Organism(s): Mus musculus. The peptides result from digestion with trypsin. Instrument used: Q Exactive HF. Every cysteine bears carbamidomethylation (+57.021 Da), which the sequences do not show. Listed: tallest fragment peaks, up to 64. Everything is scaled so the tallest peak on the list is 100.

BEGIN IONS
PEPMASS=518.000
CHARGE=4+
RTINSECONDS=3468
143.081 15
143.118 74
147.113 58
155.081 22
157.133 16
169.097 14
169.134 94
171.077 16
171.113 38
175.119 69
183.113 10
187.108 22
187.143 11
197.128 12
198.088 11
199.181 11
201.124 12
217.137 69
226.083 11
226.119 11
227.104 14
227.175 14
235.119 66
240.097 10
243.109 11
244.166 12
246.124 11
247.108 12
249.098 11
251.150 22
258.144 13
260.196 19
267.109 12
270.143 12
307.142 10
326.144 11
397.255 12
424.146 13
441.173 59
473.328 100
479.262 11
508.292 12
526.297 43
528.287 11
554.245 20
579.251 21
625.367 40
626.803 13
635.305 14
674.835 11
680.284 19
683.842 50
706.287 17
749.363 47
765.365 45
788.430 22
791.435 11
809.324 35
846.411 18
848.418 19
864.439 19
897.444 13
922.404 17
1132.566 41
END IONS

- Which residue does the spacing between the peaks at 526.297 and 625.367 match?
  The difference is 99.070, which corresponds to valine (V), residue mass 99.068.

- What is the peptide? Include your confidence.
    IMQNTDPHSQEYVEHLK, 0.99

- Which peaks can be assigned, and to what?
  m/z 147.113: y1
m/z 217.137: a2
m/z 260.196: y2
m/z 397.255: y3
m/z 479.262: internal VEHL
m/z 508.292: y4-H2O
m/z 526.297: y4
m/z 579.251: internal PHSQE
m/z 625.367: y5
m/z 626.803: y10-NH3++
m/z 674.835: y11-H2O++
m/z 683.842: y11++
m/z 788.430: y6
m/z 1132.566: y9

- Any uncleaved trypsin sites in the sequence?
  No missed sites.